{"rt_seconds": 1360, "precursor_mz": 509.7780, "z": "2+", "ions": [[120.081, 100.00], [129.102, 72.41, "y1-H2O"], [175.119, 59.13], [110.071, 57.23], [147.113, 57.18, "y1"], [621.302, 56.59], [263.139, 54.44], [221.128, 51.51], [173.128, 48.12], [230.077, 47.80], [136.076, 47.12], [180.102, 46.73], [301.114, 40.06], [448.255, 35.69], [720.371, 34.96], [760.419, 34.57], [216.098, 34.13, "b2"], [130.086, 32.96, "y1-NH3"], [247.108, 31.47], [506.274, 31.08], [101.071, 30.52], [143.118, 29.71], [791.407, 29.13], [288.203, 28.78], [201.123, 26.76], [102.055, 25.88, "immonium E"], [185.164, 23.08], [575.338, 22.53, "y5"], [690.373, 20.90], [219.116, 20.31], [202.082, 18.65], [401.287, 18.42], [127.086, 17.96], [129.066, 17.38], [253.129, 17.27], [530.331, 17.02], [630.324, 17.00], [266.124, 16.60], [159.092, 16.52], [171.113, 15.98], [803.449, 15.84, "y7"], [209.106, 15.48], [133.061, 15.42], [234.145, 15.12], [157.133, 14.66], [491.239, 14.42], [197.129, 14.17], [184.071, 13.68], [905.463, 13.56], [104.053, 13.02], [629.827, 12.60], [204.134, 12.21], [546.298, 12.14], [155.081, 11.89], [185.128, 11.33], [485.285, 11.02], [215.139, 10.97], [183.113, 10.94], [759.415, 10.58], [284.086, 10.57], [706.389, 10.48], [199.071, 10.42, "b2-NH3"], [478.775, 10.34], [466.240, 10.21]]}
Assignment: TNLDLESVK
P(correct): 0.90
Formula: C43H75N11O17; Theoretical neutral mass: 1017.5342 Da; Explained intensity: 16%; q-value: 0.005
Likely interfering peptide: NDAVDSMLR (2+, m/z 510.74): y1 175.119, b2 230.077, y2 288.203, b3 301.114, y4 506.274, y5 621.302, y6 720.371, y7 791.407

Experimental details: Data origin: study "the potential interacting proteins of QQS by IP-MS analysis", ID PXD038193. The sample under study is from Arabidopsis thaliana. Experimental condition: material: anthers; time: flower stage 12-15; genotype: QQS overexpression (35S:QQS-GFP); extract: anti-GFP immunoprecipitation. Peptides were produced with trypsin as the protease. The instrument in this experiment was LTQ; ions were fragmented by HCD.